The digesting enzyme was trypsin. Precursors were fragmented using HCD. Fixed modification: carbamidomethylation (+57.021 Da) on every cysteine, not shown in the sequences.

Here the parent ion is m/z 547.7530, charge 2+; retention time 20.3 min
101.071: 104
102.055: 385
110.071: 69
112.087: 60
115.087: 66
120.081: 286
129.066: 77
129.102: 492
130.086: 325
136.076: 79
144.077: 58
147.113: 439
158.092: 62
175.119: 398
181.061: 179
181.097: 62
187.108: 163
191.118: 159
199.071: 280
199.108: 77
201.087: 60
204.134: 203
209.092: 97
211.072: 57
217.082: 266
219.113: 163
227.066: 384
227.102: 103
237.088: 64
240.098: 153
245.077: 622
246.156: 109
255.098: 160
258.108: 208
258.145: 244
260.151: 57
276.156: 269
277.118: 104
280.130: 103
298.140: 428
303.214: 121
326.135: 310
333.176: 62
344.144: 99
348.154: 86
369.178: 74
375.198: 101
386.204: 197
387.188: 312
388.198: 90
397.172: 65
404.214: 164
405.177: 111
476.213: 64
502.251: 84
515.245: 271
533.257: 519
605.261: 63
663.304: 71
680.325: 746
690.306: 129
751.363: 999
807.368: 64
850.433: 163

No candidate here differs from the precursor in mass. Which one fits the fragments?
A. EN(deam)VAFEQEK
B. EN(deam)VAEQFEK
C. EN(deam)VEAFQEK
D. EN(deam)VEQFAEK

Candidate A. Tally of matched b and y ions: 9 for A, 7 for B, 7 for C and 6 for D.

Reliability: 0.99
Peaks accounted for:
101.071 → imm. Q
102.055 → a1
120.081 → imm. F
129.102 → y1-18
130.086 → y1-17
147.113 → y1
191.118 → AF-28 internal
217.082 → a2
219.113 → AF internal
227.066 → b2-18
240.098 → EQ-18 internal
245.077 → b2
258.108 → EQ internal
258.145 → y2-18
276.156 → y2
277.118 → FE internal
326.135 → b3-18
344.144 → b3
348.154 → AFE internal
386.204 → y3-18
387.188 → y3-17
397.172 → b4-18
404.214 → y3
405.177 → FEQ internal
476.213 → AFEQ internal
515.245 → y4-18
533.257 → y4
663.304 → y5-17
680.325 → y5
751.363 → y6
850.433 → y7